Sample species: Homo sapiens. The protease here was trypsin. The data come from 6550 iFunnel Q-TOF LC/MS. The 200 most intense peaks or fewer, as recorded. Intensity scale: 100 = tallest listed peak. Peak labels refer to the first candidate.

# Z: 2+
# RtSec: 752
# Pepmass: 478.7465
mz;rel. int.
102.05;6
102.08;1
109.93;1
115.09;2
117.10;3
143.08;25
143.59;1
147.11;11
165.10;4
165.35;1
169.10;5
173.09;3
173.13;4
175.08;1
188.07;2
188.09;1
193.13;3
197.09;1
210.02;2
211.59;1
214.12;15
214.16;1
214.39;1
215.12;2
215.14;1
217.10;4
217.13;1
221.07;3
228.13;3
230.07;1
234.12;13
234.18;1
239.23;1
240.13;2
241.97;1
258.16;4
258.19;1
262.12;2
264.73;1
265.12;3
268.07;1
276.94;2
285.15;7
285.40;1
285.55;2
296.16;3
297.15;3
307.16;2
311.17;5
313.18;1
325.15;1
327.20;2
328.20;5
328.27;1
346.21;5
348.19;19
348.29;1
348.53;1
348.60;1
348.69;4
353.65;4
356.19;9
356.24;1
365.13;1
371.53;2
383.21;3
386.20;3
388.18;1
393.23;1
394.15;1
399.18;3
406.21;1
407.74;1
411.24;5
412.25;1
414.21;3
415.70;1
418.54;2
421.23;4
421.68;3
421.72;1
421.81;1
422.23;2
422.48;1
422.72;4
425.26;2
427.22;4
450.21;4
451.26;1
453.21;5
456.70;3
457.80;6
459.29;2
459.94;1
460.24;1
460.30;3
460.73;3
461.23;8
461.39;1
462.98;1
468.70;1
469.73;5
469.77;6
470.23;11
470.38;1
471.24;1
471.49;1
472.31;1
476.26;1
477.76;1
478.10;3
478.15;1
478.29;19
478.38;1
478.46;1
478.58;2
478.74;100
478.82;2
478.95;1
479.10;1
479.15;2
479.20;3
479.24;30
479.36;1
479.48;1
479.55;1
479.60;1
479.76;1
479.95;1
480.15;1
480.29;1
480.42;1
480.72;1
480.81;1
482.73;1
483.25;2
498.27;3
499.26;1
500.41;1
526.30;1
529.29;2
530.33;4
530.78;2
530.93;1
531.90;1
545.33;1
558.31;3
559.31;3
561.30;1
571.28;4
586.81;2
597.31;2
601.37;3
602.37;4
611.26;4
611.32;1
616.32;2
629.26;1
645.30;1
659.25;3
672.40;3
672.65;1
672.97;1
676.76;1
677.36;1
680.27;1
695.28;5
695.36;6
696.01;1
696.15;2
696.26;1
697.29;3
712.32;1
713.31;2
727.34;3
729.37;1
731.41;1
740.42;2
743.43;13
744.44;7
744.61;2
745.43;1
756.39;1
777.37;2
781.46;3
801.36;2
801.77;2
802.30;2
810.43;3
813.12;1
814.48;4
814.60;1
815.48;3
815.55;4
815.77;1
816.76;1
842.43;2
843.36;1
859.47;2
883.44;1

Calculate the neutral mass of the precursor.
In daltons, 955.478, from (m/z − 1.00728) × 2.

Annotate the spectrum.
p^2 = 478.74, y5^2 = 348.19, a2 = 234.12, p-NH3^2 = 470.23, y5 = 695.36, p-H2O^2 = 469.73, y3 = 411.24, b4-NH3^2 = 265.12, y4 = 558.31, b3 = 399.18, b2 = 262.12, y6 = 842.43, y3-H2O = 393.23, y6^2 = 421.72, y3 13C = 412.25, b5 = 645.30

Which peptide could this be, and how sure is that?
1) NFHFVHR	0.90
Probable second peptide in the scan: AAAAAAALQAK (2+, m/z 478.78): b2 = 143.08, y1 = 147.11, b3 = 214.12, b4 = 285.15, y3 = 346.21, b5 = 356.19, b7 = 498.27, y5 = 530.33, y6 = 601.37, y7 = 672.40, y8 = 743.43, y9 = 814.48